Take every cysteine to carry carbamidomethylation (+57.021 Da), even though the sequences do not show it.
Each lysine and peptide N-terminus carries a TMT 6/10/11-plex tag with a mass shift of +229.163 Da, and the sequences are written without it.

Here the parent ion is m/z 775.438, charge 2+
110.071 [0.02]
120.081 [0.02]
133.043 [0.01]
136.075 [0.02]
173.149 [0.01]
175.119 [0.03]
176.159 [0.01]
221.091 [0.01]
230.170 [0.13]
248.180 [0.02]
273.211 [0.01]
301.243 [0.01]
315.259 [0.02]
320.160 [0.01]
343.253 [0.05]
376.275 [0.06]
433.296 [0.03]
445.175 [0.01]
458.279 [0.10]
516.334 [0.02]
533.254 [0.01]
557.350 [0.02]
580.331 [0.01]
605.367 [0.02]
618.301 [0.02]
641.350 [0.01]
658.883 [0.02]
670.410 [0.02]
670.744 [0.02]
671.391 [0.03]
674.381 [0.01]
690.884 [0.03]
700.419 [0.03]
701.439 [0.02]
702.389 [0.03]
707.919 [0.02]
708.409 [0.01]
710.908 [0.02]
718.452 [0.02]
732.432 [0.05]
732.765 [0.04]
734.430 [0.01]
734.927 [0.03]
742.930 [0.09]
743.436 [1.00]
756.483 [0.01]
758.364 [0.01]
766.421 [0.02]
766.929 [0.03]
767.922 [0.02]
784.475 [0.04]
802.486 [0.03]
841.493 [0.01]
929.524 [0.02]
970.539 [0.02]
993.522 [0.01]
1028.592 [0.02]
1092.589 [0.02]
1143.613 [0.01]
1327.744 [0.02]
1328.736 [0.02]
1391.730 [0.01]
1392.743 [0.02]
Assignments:
376.275,y1 +K
433.296,y2 +G
580.331,y3 +M[+15.9949]
993.522,y7
1092.589,y8 +V
343.253,b1 +L
458.279,b2 +D
557.350,b3 +V
671.391,b4 +N
784.475,b5 +L
841.493,b6 +G
970.539,b7 +E
516.334,y3-64
929.524,y7-64
1028.592,y8-64
1143.613,y9-64
315.259,a1
756.483,a5
743.436,prec-64^2
230.170,cleaved tag
Possible peptides:
#1 LDVNLGEM[+15.9949]GK (0.99)
Modified residues: oxidation on M8
Bond coverage: 9 of 9
From protein: Methionine--tRNA ligase (metG, A0ABX6NAD1)
Residues: 578-587

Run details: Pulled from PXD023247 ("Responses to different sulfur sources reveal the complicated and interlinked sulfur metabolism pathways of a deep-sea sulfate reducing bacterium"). The sample was taken from Oceanidesulfovibrio marinus. Sample details: run type: fraction series; strain: CS1; material: cells. Digestion protease: trypsin. Instrument used: Q Exactive Plus. Fragmentation used: HCD.